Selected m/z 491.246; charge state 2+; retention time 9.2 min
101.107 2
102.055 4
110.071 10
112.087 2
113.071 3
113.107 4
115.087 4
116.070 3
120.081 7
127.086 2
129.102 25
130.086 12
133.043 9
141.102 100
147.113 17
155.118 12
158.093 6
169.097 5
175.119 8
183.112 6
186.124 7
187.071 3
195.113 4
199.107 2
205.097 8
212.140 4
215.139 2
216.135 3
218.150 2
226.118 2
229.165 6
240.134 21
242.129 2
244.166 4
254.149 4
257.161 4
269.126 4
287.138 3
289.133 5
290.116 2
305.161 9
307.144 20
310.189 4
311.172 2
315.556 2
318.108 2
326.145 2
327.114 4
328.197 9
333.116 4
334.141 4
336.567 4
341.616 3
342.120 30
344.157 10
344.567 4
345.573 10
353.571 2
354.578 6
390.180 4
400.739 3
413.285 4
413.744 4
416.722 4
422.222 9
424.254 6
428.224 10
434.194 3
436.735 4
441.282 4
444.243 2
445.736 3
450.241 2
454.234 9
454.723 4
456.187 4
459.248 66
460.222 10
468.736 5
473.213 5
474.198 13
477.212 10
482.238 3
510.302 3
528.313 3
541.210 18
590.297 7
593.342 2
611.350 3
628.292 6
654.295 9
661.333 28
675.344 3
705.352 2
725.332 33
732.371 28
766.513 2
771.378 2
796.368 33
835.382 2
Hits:
* K[+57.0215]AALSM[+15.9949]C[+57.0215]K - 0.70
* [+57.0215]-KAALSM[+15.9949]C[+57.0215]K - 0.20
Same sequence; the site is what is uncertain.
Annotated peaks for the leading candidate: 147.113 is y(1), 307.144 is y(2), 541.210 is y(4), 654.295 is y(5), 725.332 is y(6), 796.368 is y(7), 257.161 is b(2), 328.197 is b(3), 441.282 is b(4), 528.313 is b(5), 675.344 is b(6), 835.382 is b(7), 129.102 is y(1)-18, 130.086 is y(1)-17, 289.133 is y(2)-18, 290.116 is y(2)-17, 390.180 is y(3)-64, 477.212 is y(4)-64, 590.297 is y(5)-64, 661.333 is y(6)-64, 732.371 is y(7)-64, 240.134 is b(2)-17, 310.189 is b(3)-18, 311.172 is b(3)-17, 424.254 is b(4)-17, 212.140 is b(4)-18(2+), 510.302 is b(5)-18, 611.350 is b(6)-64, 771.378 is b(7)-64, 229.165 is a(2), 413.285 is a(4), 459.248 is precursor-64(2+), 482.238 is precursor-18(2+), 101.107 is imm(K), 133.043 is imm(C(cam))

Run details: This sample is of Homo sapiens origin. Cleaved with trypsin. For these spectra the fragmentation method was HCD.